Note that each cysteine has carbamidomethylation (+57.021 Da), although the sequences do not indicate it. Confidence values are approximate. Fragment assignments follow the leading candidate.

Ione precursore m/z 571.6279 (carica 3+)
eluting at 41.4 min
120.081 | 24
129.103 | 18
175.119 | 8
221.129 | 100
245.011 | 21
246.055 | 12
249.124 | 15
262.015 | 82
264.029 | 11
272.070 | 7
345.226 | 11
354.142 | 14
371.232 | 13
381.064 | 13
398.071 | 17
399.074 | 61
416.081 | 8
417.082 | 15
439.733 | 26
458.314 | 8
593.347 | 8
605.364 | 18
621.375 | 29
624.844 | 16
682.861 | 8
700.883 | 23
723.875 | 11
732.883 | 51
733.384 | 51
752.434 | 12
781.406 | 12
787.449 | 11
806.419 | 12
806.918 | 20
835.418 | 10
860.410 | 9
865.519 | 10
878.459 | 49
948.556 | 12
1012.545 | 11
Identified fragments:
y5	605.364
y6	752.434
y7	865.519
y8	1012.545
y10++	624.844
y12++	732.883
y13++	806.419
b2	249.124
y1-H2O	129.103
y8-CH4SO	948.556
y12-CH4SO++	700.883
y12-H2O++	723.875
a2	221.129
TDH internal	354.142
Imm-F	120.081
y12++ isotope	733.384
y13++ isotope	806.918
Best hit: TFTDHVM[+15.9949]LFTQTKK
Assignment confidence: very high, 99%
Chemical formula: C77H121N19O23S
Theoretical neutral mass: 1711.8603 Da
Precursor error: +0.9 ppm
Stretches of unproven order: T3-D4, H5-V6, T10-K14

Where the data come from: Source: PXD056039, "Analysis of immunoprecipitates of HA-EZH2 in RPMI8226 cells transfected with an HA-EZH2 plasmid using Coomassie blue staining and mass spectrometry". The sample analysed here came from Homo sapiens. Recorded for this sample: strain: RPMI8226; material: myeloma cell line immunoprecipitate; genotype: transfected with HA-EZH2 plasmid; treatment: anti-HA immunoprecipitation (bait HA-EZH2); extract: anti-HA immunoprecipitate, SDS-PAGE gel band, trypsin digest. The protease used was trypsin. Peptides were fragmented with HCD and the spectra were recorded on LTQ Orbitrap.